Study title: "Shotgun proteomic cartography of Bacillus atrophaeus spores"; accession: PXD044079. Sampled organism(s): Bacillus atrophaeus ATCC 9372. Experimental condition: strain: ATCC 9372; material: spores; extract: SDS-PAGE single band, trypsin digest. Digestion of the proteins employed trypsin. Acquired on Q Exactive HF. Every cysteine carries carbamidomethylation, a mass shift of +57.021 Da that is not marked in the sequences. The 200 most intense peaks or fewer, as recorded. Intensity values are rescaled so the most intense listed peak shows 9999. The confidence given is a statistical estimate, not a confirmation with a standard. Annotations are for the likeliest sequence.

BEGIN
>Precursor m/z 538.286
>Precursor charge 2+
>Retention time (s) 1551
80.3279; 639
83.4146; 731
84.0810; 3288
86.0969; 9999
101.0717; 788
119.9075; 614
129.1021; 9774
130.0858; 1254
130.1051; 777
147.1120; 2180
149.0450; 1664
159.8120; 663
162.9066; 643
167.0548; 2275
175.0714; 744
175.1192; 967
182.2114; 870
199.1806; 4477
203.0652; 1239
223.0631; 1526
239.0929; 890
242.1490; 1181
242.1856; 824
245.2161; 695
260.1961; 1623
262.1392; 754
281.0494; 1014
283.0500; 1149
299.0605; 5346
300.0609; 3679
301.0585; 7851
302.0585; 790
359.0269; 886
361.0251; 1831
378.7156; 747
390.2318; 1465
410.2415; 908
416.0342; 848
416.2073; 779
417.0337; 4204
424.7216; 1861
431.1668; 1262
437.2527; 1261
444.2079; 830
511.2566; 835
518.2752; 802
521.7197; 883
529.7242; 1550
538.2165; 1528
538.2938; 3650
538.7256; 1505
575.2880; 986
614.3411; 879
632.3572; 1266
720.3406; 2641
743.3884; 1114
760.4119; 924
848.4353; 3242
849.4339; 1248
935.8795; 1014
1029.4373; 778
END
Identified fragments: 84.0810 imm(K-NH3) | 86.0969 imm(L/I) | 101.0717 imm(Q) | 129.1021 y_1-H2O | 130.0858 y_1-NH3 | 130.1051 y_1-H2O M+1 | 147.1120 y_1 | 175.0714 a_2 | 203.0652 b_2 | 262.1392 y_2 | 390.2318 y_3 | 437.2527 y_7(2+) | 444.2079 b_4 | 614.3411 y_5-H2O | 632.3572 y_5 | 743.3884 y_6-NH3 | 760.4119 y_6
Rank 1: SDLQEIKDK
Estimated confidence: confident, 99%
Molecular formula: C45H78N12O18 | Theoretical neutral mass: 1074.5557 Da | Intensity explained: 34% | From protein: Lipoprotein (BATR1942_14510, A0ABN3ZF54) | Location: 182-190 | Taxon: Bacillus atrophaeus | Residues whose order the peaks leave open: S1-D2, E5-I6